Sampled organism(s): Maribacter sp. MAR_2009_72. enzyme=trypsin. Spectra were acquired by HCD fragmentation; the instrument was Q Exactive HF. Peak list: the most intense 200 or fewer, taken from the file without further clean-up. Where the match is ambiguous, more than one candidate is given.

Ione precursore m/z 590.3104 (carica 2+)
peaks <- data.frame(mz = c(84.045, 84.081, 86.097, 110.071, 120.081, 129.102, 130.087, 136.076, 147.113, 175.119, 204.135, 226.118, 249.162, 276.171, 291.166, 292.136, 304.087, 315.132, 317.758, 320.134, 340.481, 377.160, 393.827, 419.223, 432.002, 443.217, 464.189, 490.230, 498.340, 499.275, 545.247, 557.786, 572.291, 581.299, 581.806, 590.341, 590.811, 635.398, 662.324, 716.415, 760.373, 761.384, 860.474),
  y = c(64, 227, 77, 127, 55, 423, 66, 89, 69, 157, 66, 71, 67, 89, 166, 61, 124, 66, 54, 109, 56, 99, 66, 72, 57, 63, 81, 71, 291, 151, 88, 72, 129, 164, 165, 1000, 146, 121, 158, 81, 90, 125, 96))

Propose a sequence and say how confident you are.
(pyro)-QAHGSVVVQSGK, 0.99

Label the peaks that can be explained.
a1	84.045
imm(K-NH3)	84.081
imm(H)	110.071
y1-H2O	129.102
y1-NH3	130.087
y1	147.113
y2	204.135
y3	291.166
a3	292.136
b3	320.134
b4	377.160
y4	419.223
b5	464.189
y10++	499.275
b6-H2O	545.247
precursor-H2O++	581.299
precursor-NH3++	581.806
b7	662.324
y7	716.415
b8	761.384
y9	860.474